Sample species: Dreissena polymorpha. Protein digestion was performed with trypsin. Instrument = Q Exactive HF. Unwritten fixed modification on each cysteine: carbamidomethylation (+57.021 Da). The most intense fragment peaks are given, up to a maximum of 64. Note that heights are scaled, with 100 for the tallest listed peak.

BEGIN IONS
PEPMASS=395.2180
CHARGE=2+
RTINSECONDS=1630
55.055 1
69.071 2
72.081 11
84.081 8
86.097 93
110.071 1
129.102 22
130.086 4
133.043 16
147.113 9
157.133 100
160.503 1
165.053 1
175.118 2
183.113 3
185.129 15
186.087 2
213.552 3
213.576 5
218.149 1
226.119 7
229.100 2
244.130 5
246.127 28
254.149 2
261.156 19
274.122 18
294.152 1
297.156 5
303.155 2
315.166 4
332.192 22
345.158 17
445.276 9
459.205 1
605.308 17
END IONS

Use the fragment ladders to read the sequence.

Precursor record: m/z 395.2180 | charge 2+ | neutral mass 788.421 Da.

Starting from water plus a proton (19.018), the y series reads from the C-terminus:
y1 147.113: +128.095 = K
y2 261.156: +114.043 = N
y3 332.192: +71.036 = A
y4 445.276: +113.084 = L/I
y5 605.308: +160.032 = C(+57.02)
From the final y ion to the full peptide (MH+): 184.12 = a gap consistent with A + L/I

The b-ion series, read from the N-terminus, with a start of 1.007 (one proton):
b2 185.129: +184.122 = a gap consistent with A + L/I
b3 345.158: +160.029 = C(+57.02)

Putting the steps together: <184.122>CLANK. This is not a full sequence. Mass does not tell L from I, so L stands for either.

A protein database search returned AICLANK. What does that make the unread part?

The gap of 184.122 is AI, calculated 184.121.
Peptide mass: 788.421 Da (calculated).

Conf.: 0.99
Fragment assignments: {"84.081": "Imm-K-NH3", "86.097": "Imm-L/I", "129.102": "y1-H2O", "130.086": "y1-NH3", "133.043": "Imm-C(cam)", "147.113": "y1", "157.133": "a2", "185.129": "b2", "186.087": "internal-AN", "244.130": "y2-NH3", "246.127": "internal-IC-CO", "261.156": "y2", "274.122": "internal-IC", "303.155": "y5^2+", "315.166": "y3-NH3", "332.192": "y3", "345.158": "b3", "445.276": "y4", "459.205": "internal-CLAN", "605.308": "y5"}